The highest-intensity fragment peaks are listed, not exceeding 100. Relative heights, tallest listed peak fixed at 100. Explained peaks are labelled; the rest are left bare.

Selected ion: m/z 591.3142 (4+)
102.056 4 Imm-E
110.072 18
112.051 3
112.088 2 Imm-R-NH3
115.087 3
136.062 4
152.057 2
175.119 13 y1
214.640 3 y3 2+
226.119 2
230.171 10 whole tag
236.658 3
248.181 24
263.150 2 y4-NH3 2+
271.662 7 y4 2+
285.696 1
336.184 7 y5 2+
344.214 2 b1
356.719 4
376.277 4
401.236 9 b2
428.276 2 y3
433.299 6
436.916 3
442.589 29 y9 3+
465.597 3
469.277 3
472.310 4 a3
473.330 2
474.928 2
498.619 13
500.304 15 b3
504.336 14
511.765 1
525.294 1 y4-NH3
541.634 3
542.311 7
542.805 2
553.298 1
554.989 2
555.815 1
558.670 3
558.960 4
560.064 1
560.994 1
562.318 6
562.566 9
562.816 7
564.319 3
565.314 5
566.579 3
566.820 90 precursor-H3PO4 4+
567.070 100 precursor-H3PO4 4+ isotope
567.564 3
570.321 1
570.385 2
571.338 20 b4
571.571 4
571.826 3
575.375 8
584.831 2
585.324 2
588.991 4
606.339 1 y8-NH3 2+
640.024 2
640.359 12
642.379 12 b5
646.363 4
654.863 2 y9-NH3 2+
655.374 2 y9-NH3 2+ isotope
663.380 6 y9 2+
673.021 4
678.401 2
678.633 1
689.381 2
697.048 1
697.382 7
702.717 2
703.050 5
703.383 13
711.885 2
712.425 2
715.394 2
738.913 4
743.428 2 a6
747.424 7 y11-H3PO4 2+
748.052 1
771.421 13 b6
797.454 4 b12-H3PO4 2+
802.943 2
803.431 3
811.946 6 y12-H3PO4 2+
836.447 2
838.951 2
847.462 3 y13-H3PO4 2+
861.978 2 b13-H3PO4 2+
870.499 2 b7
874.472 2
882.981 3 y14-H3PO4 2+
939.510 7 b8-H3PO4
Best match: [+229.1629]-NGVAAEVS[+79.9663]PAK[+229.1629]EENPRR (near certain, 99%)
PTMs: a TMT 6/10/11-plex tag on the N-terminus, phosphorylation on S8 and a TMT 6/10/11-plex tag on K11
Calculated mass: 2361.2208 Da
Error: +2.9 ppm
Explained intensity: 59%
Bonds covered: 12 of 16
Taxon: Homo sapiens
Residues the ladder does not order: P9-E12, P15-R16

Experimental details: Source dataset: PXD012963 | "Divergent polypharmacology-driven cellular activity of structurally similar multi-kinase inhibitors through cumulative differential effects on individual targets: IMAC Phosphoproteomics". Taxonomy: Homo sapiens. Tandem mass spectra were obtained on Q Exactive.